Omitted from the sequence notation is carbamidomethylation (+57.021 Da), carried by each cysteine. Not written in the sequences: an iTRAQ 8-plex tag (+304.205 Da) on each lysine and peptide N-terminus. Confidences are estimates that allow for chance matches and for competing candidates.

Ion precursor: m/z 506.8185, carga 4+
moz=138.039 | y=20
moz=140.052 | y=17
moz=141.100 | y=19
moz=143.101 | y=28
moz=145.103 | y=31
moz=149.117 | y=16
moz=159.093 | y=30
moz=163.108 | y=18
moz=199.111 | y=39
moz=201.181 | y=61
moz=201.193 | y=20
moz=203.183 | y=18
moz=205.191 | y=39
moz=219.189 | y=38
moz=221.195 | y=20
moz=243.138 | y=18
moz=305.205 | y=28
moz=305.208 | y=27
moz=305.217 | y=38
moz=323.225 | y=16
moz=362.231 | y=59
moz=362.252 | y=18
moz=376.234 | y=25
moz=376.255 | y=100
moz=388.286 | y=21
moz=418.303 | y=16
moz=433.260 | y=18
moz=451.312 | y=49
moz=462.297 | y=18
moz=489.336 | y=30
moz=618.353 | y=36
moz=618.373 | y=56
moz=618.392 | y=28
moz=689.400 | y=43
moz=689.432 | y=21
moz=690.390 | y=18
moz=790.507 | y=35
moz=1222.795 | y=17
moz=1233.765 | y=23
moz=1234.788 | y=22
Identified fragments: y1 +K 451.31, y4 +PEL 790.51, y5 +K 1222.80, b1 +A 376.26, b2 +L 489.34, b3 +E 618.37, b4 +A 689.40, b6 +LK 1234.79
Leading candidate: ALEALKPELK, 99%
PTMs: only the fixed ones | Chemical formula: C72[13C]21H162N21[15N]3O24 | Theoretical neutral mass: 2023.2809 Da | Precursor error: -17.8 ppm | Matched intensity: 29% | Bond coverage: 7 of 9 | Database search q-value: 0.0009 | Order taken from the database: P7-L9

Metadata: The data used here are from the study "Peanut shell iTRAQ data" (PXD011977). The sample comes from Arachis hypogaea. Experimental condition: run type: fraction series; material: shell; extract: high-pH reversed-phase peptide fraction; itraq channels: mixed treatment conditions. Proteolytic enzyme: trypsin. MS used: TripleTOF 5600.